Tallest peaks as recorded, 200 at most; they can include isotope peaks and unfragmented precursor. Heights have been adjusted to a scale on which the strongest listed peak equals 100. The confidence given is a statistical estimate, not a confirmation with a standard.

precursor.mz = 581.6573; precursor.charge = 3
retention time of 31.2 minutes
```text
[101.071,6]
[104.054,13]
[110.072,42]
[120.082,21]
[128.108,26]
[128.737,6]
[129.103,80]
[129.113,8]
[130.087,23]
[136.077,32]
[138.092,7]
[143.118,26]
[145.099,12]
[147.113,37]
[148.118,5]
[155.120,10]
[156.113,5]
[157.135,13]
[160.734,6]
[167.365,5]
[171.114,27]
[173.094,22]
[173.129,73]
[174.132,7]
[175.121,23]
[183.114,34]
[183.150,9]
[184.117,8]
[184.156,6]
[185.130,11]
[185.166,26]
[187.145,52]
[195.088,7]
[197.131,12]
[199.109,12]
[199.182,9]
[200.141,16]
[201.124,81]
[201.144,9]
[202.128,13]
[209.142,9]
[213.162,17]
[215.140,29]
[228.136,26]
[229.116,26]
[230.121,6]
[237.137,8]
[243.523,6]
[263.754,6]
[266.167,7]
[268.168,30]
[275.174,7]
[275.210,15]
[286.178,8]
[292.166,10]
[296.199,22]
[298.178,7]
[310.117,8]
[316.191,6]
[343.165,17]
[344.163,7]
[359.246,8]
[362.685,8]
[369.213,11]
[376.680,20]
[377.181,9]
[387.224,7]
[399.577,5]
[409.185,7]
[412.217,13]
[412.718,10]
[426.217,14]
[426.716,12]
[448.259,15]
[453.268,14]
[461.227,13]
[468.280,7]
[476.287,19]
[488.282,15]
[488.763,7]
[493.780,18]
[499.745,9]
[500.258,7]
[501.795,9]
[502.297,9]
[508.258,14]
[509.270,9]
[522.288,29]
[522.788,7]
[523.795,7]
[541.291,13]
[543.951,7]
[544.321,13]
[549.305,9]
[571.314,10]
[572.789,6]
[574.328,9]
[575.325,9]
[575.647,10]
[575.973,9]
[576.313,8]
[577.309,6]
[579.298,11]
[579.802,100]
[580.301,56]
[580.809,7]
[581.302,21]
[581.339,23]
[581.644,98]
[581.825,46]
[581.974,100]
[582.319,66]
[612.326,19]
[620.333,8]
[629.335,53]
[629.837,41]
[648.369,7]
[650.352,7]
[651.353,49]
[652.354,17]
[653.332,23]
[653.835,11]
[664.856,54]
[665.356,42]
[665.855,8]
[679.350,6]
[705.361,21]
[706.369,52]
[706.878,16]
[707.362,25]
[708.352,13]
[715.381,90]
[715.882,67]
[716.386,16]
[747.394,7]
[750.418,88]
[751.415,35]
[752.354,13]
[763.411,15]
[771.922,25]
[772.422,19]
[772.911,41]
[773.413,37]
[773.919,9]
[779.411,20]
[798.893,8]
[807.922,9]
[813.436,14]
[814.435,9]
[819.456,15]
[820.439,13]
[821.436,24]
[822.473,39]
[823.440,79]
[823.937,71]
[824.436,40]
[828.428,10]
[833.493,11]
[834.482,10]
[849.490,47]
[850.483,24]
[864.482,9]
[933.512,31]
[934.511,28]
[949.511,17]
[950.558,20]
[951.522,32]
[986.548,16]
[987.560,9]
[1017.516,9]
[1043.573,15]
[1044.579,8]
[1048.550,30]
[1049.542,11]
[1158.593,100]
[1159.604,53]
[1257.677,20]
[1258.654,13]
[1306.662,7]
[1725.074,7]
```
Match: VTLTAVN(deam)GHVVYELAR [high]
Mods: deamidation on N7 | Chemical formula: C78H127N21O24 | Precursor mass error: +7.9 ppm | Share of listed intensity explained: 49% | Bonds covered: 13 of 15 | Source protein: Dihydroorotase (pyrC, A0A4P6HJ11) | Neutral mass: 1741.950 Da | Residues whose order the peaks leave open: V1-T2, L14-A15
Fragment assignments: immonium H 110.072, immonium R 129.113, immonium Y 136.077, int(AV-CO) 143.118, int(TA-CO) 145.099, int(LA-CO) 157.135, int(AV) 171.114, int(TA) 173.094, a2 173.129, a2 isotope 174.132, y1 175.121, b2-H2O 183.114, b2-H2O isotope 184.117, int(LA) 185.130, int(TL-CO) 187.145, int(GH) 195.088, int(TL-H2O) 197.131, b2 201.124, b2 isotope 202.128, int(HV-CO) 209.142, int(TL) 215.140, int(HV) 237.137, int(LTA-H2O) 268.168, int(LTA) 286.178, b3-H2O 296.199, int(TLT-H2O) 298.178, int(N(deam)GH) 310.117, int(TLT) 316.191, int(AVN(deam)G) 343.165, y3 359.246, int(TLTA) 387.224, int(VN(deam)GH) 409.185, b5-H2O 468.280, y4 488.282, b10-NH3^2 488.763, y8^2 493.780, y9^2 522.288, y9^2 isotope 522.788, p-H2O^3 575.647, p-NH3^3 575.973, p-NH3^3 isotope 576.313, y10^2 579.802, y10^2 isotope 580.301, y11-H2O^2 620.333, y11^2 629.335, y11^2 isotope 629.837, y5 651.353, y5 isotope 652.354, y12^2 664.856, y12^2 isotope 665.356, y12^2 2nd isotope 665.855, y13-H2O^2 706.369, y13^2 715.381, y13^2 isotope 715.882, y13^2 2nd isotope 716.386, y6 750.418, y6 isotope 751.415, y14-NH3^2 763.411, y14^2 771.922, y14^2 isotope 772.422, y15-H2O^2 813.436, y7 849.490, y8 986.548, y8 isotope 987.560, y9 1043.573, y9 isotope 1044.579, y10 1158.593, y10 isotope 1159.604, y11 1257.677

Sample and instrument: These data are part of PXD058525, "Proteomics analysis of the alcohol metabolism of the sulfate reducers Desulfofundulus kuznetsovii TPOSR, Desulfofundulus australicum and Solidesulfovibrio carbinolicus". Sample details: material: cells; genotype: wild type; treatment: electron donor: methanol; dose: 20 mM; medium: sulfate basal medium with cobalt and vitamin B12; time: mid-exponential phase. Cleavage enzyme: trypsin. The mass spectrometer used was Orbitrap Exploris 480, with HCD as the fragmentation method.